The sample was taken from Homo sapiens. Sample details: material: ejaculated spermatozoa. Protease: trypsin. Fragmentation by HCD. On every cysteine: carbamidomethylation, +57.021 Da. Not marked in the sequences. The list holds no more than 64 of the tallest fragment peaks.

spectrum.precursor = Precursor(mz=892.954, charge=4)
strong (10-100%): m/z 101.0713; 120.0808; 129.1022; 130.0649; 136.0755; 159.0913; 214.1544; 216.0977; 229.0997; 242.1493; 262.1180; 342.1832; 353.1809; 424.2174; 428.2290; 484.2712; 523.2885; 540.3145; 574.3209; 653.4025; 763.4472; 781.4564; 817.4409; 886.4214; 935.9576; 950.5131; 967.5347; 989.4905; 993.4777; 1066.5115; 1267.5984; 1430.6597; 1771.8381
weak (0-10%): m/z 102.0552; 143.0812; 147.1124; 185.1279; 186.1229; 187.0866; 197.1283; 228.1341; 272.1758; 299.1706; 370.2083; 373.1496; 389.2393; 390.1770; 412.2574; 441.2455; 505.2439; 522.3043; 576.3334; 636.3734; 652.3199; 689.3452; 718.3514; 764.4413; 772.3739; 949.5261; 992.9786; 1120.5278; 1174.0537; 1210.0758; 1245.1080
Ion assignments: 147.1124 y1 +K, 389.2393 y3 +LE, 574.3209 y5 +GQ, 689.3452 y6 +D, 817.4409 y7 +K, 989.4905 y9 +GD, 1120.5278 y10 +M, 1267.5984 y11 +F, 1430.6597 y12 +Y, 772.3739 y13^2+ +L, 1771.8381 y15 +PM, 886.4214 y15^2+, 935.9576 y16^2+ +V, 992.9786 y17^2+ +N, 1066.5115 y18^2+ +F, 1174.0537 y20^2+ +SQ, 242.1493 b2 +QL, 370.2083 b3 +Q, 441.2455 b4 +A, 540.3145 b5 +V, 653.4025 b6 +L, 781.4564 b7 +Q, 967.5347 b8 +W, 129.1022 y1-H2O, 353.1809 b3-NH3, 424.2174 b4-NH3, 522.3043 b5-H2O, 523.2885 b5-NH3, 636.3734 b6-NH3, 763.4472 b7-H2O, 949.5261 b8-H2O, 950.5131 b8-NH3, 101.0713 a1, 214.1544 a2, 143.0812 int. AA, 185.1279 int. IA, 197.1283 int. VP, 216.0977 int. SQ, 229.0997 int. PM, 262.1180 int. FN, 299.1706 int. QAV, 342.1832 int. PML, 390.1770 int. QFN, 412.2574 int. LQAV, 428.2290 int. LQW, 505.2439 int. PMLY, 652.3199 int. PMLYF, 102.0552 imm E, 120.0808 imm F, 136.0755 imm Y, 159.0913 imm W, 993.4777 y17^2+ isotope
ID: QLQAVLQWIAASQFNVPMLYFMGDKDGQLEK (confidence 99%)
Chemical formula: C163H250N40O46S2
Organism: Homo sapiens
Residues whose order the peaks leave open: Q1-L2, I9-A11, S12-Q13, P17-M18, G23-D24, G27-Q28, L29-E30